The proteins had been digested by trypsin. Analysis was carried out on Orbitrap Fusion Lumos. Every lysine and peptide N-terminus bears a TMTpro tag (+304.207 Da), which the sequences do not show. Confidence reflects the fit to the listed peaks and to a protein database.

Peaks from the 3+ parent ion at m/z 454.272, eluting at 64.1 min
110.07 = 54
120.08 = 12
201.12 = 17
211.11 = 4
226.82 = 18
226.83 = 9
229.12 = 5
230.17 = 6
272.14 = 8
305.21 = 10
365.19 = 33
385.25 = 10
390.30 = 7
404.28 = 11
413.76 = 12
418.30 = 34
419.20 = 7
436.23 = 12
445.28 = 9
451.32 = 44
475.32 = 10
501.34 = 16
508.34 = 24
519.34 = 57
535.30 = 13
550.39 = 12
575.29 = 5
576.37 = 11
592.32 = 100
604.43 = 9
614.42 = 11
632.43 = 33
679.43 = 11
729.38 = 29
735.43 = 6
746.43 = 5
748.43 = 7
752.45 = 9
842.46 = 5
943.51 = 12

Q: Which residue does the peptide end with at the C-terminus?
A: R, arginine.

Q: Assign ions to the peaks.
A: 110.07 = imm. H; 120.08 = imm. F; 272.14 = y2-NH3; 305.21 = cleaved tag; 365.19 = y6++; 385.25 = b4++; 390.30 = a1; 413.76 = b5++; 418.30 = b1; 419.20 = y3-NH3; 436.23 = y3; 501.34 = b2-H2O; 519.34 = b2; 535.30 = y4; 575.29 = y5-NH3; 592.32 = y5; 604.43 = a3; 614.42 = b3-H2O; 632.43 = b3; 729.38 = y6; 842.46 = y7; 943.51 = y8

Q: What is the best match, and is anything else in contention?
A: {"LTLHGVFNR": "99%"}

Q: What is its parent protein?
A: Heme biosynthesis (Bd3357, Q6MI22), residues 233 to 241.

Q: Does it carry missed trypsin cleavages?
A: None present.

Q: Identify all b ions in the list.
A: b1, b2, b3, b4 and b5.

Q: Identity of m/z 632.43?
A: m/z 632.43 is due to b3, that is, the first 3 residues (LTL), charge 1+.